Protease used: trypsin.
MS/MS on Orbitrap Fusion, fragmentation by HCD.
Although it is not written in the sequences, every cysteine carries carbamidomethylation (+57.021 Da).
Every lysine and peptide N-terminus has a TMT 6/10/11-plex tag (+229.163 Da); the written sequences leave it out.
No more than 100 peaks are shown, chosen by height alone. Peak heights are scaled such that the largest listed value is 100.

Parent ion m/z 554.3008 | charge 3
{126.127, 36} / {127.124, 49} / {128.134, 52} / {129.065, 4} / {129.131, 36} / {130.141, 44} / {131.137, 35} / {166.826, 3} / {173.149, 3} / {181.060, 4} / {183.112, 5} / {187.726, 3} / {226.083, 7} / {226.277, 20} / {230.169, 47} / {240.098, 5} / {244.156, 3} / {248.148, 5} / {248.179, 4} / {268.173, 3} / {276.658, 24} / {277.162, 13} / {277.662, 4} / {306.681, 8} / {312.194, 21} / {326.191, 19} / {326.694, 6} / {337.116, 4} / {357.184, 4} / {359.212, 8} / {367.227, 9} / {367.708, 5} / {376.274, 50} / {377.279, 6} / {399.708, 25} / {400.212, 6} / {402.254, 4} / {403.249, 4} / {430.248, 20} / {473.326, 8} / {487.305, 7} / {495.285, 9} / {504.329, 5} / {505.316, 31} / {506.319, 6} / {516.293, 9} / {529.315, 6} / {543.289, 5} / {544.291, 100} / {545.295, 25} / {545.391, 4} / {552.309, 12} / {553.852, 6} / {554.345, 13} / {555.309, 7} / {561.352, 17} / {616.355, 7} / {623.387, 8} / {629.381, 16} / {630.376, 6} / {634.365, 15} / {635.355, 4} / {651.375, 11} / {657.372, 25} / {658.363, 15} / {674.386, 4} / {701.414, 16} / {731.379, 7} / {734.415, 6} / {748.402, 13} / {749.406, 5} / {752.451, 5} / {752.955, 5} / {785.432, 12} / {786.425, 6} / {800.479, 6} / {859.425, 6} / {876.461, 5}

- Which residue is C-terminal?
  Lysine, written K.

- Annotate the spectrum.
  126.127 = reporter ion, 127.124 = reporter ion, 128.134 = reporter ion, 129.131 = reporter ion, 130.141 = reporter ion, 131.137 = reporter ion, 230.169 = tag ion, 244.156 = y2-H2O++, 359.212 = b1, 376.274 = y1, 377.279 = y1 isotope, 402.254 = a2, 430.248 = b2, 487.305 = y2-H2O, 505.316 = y2, 506.319 = y2 isotope, 516.293 = a3, 544.291 = b3, 545.295 = b3 isotope, 629.381 = a4, 657.372 = b4, 731.379 = y4-NH3, 748.402 = y4, 749.406 = y4 isotope, 785.432 = b5, 859.425 = y5-NH3, 876.461 = y5

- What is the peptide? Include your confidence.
  EANLQQNEEK (confident)

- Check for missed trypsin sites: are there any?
  Zero missed sites.